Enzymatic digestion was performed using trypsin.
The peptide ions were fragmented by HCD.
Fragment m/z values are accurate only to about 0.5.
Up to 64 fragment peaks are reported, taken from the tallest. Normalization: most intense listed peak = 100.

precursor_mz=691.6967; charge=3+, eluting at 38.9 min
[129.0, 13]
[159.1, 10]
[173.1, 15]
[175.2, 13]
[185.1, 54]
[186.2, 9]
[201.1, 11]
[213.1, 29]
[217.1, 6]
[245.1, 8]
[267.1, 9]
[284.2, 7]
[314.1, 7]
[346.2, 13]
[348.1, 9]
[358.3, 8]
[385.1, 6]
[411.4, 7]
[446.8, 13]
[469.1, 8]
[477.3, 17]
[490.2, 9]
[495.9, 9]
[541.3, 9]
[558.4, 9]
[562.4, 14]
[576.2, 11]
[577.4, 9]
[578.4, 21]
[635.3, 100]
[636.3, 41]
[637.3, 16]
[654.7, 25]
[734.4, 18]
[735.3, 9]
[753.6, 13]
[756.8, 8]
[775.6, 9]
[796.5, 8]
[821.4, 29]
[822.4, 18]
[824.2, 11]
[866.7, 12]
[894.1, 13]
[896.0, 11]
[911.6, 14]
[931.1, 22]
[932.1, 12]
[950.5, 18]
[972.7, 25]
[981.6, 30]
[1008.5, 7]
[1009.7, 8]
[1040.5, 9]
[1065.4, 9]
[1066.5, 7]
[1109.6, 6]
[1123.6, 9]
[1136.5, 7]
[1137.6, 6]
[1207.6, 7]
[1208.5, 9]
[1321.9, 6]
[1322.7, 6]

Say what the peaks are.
{"y6": 635.3, "a2": 185.1, "y6 isotope": 636.3, "b2": 213.1, "y8": 821.4, "y19++": 931.1, "y5": 578.4, "y9": 950.5, "y7": 734.4, "y8 isotope": 822.4, "y4": 477.3, "b12++": 562.4, "b8": 753.6, "y3": 346.2, "y1": 175.2, "b9": 866.7, "y10": 1065.4, "y7 isotope": 735.3, "b11-H2O++": 495.9, "b12": 1123.6, "y10 isotope": 1066.5, "y12": 1207.6, "b11": 1008.5, "y11": 1136.5, "b3": 284.2, "y8++": 411.4, "b14-NH3": 1322.7, "b14-H2O": 1321.9, "y11 isotope": 1137.6}

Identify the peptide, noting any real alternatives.
#1 IVANGKGILAADESVGTMGNR (99%)

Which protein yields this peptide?
Fructose-bisphosphate aldolase B (Aldob, Q91Y97), residues 23 to 43.

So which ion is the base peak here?
The signal at m/z 635.3 corresponds to y6, namely the last 6 residues (GTMGNR), charge 1+.